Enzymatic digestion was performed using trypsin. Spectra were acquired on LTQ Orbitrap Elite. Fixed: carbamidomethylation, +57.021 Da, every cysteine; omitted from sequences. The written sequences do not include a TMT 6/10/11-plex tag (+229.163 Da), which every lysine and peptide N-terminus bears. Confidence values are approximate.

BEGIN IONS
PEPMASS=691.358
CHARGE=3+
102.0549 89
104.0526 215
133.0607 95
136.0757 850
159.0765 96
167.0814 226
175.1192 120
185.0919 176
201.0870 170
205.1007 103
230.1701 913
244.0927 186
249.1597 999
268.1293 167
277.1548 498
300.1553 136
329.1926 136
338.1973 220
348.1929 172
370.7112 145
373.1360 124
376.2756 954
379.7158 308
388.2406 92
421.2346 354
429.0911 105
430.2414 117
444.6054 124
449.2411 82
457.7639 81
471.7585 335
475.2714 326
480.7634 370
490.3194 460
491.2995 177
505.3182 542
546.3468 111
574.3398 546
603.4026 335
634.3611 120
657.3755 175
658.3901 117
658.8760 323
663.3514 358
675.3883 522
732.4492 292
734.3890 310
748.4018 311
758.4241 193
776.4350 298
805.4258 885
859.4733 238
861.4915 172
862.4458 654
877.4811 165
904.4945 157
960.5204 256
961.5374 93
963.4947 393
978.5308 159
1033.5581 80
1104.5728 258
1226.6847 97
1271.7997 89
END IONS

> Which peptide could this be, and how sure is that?
1) SASVTTTTMTGGGGEEK 0.99

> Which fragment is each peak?
y1: 376.28
cleaved tag: 230.17
y6: 805.43
y7: 862.45
b4: 574.34
y2: 505.32
b5: 675.39
y8: 963.49
b3: 475.27
y5: 748.40
b6: 776.44
b8-H2O: 960.52
b7-H2O: 859.47
imm M: 104.05
b6-H2O: 758.42
internal GGE: 244.09
b5-H2O: 657.38
b7: 877.48
b8: 978.53
internal GGEE: 373.14
y3: 634.36
a4: 546.35
b2: 388.24
imm E: 102.05

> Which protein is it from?
Aminoacyl tRNA synthetase complex-interacting multifunctional protein 1 (Aimp1, Q4G079), residues 114 to 130.

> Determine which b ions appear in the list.
b2, b3, b4, b5, b6, b7 and b8.